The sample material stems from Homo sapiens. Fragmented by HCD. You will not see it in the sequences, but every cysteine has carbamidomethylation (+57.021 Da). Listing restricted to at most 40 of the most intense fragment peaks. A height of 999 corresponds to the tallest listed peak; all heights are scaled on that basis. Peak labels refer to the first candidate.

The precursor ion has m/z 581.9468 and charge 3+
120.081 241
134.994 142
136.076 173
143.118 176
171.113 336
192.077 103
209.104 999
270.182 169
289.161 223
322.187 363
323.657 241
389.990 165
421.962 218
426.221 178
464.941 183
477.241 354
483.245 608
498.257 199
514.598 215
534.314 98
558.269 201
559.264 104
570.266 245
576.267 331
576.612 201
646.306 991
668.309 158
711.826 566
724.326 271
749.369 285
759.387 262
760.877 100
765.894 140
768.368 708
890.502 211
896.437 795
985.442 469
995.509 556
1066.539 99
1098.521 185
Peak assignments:
- 289.161: y3
- 426.221: y4
- 483.245: y5
- 646.306: y6
- 323.657: y6²⁺
- 759.387: y7
- 668.309: y12²⁺
- 711.826: y13²⁺
- 768.368: y14²⁺
- 558.269: y15³⁺
- 209.104: b2
- 322.187: b3
- 724.326: b7
- 985.442: b9
- 1098.521: b10
- 559.264: y10-H2O²⁺
- 576.267: precursor-NH3³⁺
- 120.081: immonium F
- 136.076: immonium Y
Peptide candidates:
  AHLSAEDFNIYGHGGR (confidence 0.99)
Modifications: none | Molecular formula: C76H110N24O24 | Precursor neutral mass: 1742.819 Da | Order not shown by the fragments: A5-D7, F8-N9, G14-R16